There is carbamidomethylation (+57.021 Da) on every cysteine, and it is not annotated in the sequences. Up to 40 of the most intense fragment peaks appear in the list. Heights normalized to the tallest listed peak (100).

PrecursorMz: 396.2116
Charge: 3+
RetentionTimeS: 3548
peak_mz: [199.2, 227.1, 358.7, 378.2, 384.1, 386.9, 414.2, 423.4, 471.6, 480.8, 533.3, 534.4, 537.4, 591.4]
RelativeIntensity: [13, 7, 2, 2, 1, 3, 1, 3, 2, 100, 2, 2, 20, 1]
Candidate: IIDESGLHFR
Match probability: 0.45
Also possible: LIDESGLHFR, 0.45
Fragment matches (top candidate): 199.2 [a2]; 227.1 [b2]; 423.4 [y7^2+]; 480.8 [y8^2+]; 537.4 [y9^2+]

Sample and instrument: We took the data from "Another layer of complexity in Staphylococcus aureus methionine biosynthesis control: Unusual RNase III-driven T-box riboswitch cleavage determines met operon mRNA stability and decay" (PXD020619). Material from Staphylococcus aureus subsp. aureus str. Newman was analysed. Experimental condition: strain: Newman; material: cells; medium: chemically defined medium without methionine; treatment: methionine addition after methionine deprivation; dose: 10 mM methionine; time: 60 min after methionine addition; method: Orbitrap Elite, label-free. Proteins were proteolysed with trypsin. The fragmentation method was CID. MS2 resolution: low (0.5 m/z tolerance).